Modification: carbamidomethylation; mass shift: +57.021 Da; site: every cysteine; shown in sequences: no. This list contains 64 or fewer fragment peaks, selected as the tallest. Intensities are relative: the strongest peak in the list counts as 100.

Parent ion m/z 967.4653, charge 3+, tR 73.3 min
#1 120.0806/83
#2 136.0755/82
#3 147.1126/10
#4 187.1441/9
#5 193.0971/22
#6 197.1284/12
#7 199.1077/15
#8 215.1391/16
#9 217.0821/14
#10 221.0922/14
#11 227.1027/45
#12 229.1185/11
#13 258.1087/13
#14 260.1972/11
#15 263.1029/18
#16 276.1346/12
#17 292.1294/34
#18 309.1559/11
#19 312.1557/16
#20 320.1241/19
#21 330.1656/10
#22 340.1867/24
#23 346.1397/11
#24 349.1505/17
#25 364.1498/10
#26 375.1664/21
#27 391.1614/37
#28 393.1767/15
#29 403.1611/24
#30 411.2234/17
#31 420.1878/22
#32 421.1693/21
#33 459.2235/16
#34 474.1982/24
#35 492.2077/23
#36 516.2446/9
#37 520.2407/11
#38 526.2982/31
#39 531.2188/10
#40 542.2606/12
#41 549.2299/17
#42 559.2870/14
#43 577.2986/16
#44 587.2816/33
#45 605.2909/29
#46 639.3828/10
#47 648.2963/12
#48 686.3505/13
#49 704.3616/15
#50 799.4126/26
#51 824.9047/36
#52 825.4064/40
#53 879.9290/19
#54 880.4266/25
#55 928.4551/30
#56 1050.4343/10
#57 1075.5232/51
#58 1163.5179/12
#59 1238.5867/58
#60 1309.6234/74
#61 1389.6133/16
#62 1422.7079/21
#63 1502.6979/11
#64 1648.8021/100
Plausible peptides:
* AGFDTLVEAGYQPEIAYFECLHELK - secure, 99%
Mods: only the fixed ones
Chemical formula: C133H194N30O41S
Monoisotopic mass: 2899.3738 Da
Error: +0.1 ppm
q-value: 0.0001
Protein match: Ketol-acid reductoisomerase (NADP(+)) (ilvC, A0A857DHG1)
Location: 209-233
Order not shown by the fragments: A1-F3, E8-Q12, P13-E14, H22-E23
Assigned peaks:
120.08	F immonium
136.08	Y immonium
147.11	y1
187.14	internal TL-CO
193.10	internal GY-CO
197.13	internal TL-H2O
199.11	internal PE-CO
215.14	internal TL
217.08	internal DT
221.09	internal GY
227.10	internal PE
229.12	internal VE
258.11	internal EAG
260.20	y2
263.10	internal FD
276.13	b3
292.13	internal YQ
312.16	internal DTL-H2O
320.12	internal GFD
330.17	internal DTL
340.19	internal PEI
346.14	internal FDT-H2O
349.15	internal GYQ
364.15	internal FDT
391.16	b4
403.16	internal ECL
411.22	internal PEIA
420.19	internal AGYQ
421.17	internal GFDT
474.20	b5-H2O
492.21	b5
526.30	y4
577.30	a6
587.28	b6-H2O
605.29	b6
639.38	y5
686.35	b7-H2O
704.36	b7
799.41	y6
824.90	y13++
825.41	y13++ isotope
879.93	y14-H2O++
880.43	y14-NH3++
928.46	y7
1075.52	y8
1238.59	y9
1309.62	y10
1422.71	y11
1648.80	y13

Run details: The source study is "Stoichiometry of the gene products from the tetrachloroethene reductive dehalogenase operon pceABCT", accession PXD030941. The material is from Dehalobacter restrictus. The sample was digested using trypsin. Instrument: Orbitrap Exploris 480 (fragmentation by HCD).